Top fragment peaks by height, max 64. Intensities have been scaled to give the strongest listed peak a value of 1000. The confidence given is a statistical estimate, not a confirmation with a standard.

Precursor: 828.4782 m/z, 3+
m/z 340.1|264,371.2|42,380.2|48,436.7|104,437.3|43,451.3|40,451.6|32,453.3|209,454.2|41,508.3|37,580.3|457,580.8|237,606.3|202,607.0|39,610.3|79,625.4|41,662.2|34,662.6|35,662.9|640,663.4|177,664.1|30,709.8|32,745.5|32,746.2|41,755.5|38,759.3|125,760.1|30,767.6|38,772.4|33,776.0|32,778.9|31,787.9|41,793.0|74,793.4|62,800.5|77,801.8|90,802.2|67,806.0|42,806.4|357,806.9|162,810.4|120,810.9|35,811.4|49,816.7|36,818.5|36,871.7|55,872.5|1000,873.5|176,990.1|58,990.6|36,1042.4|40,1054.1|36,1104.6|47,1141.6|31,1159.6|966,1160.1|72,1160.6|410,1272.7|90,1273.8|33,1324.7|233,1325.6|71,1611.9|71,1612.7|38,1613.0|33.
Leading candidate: (tmtpro)-GPGATAIPLELPPFTLVGATTR
Confidence: 0.60
Lower-ranked matches: something unlisted, 0.40
Neutral mass: 2482.413 Da
Peak annotations: y8 at 818.5, y11 at 1159.6, y11 2+ at 580.3, y12 at 1272.7, y15 at 1611.9, y15 2+ at 806.4, b6 at 759.3, b7 at 872.5, b7 2+ at 436.7, b10 2+ at 606.3, b11 at 1324.7, b11 2+ at 662.9, b17 2+ at 990.1, b19 2+ at 1054.1, b20 2+ at 1104.6, y8-H2O at 800.5, y11-H2O at 1141.6, b7 isotope at 873.5, y12 isotope at 1273.8, b11 isotope at 1325.6, y15 isotope at 1612.7

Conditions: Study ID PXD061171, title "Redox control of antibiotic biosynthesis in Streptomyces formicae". Sample: Streptomyces formicae. Conditions of this sample: material: whole-cell biomass; medium: SFM agar; time: 5 days growth. Digestion enzyme: trypsin. For these measurements the instrument was Orbitrap Eclipse and fragmentation was done by CID. Expect fragment mass errors of up to 0.5 m/z.